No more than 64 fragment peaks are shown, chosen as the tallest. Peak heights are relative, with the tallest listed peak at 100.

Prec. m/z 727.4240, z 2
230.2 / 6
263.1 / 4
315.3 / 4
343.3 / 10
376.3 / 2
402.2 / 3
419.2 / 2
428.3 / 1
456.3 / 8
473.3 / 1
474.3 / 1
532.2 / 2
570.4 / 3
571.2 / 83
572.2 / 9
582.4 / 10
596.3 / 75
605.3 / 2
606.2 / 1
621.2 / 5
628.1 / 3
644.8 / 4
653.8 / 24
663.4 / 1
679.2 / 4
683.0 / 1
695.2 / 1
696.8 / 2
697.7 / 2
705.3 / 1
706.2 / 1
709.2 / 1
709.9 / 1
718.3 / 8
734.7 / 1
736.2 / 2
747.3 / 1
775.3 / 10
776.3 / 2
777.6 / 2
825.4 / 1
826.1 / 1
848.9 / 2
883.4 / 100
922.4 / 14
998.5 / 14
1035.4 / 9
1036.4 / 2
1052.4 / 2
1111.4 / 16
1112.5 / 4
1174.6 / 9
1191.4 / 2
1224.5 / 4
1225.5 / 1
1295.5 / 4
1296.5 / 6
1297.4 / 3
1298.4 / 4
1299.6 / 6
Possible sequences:
#1 [TMT6plex]-LLDGFFIRPF (confident, 99%)
Modifications: a TMT 6/10/11-plex tag on the N-terminus
Molecular formula: C70[13C]4H109N14[15N]O15
Calculated mass: 1452.8332 Da
Bond coverage: 9 of 9
Cleavage: one end was not made by the enzyme
Residues the ladder does not order: none
Identified fragments: 263.1 = y2, 315.3 = a1, 343.3 = b1, 402.2 = y3-NH3, 419.2 = y3, 456.3 = b2, 532.2 = y4, 571.2 = b3, 572.2 = b3 iso1, 596.3 = b8²⁺, 628.1 = b4, 644.8 = b9²⁺, 679.2 = y5, 718.3 = prec-H2O²⁺, 775.3 = b5, 776.3 = b5 iso1, 883.4 = y7, 922.4 = b6, 998.5 = y8, 1035.4 = b7, 1036.4 = b7 iso1, 1111.4 = y9, 1112.5 = y9 iso1, 1174.6 = b8-NH3

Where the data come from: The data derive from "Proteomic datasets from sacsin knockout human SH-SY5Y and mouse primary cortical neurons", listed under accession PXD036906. The sample was taken from Mus musculus. Digestion enzyme: trypsin. MS/MS fragmentation: CID. MS2 resolution: low (0.5 m/z tolerance).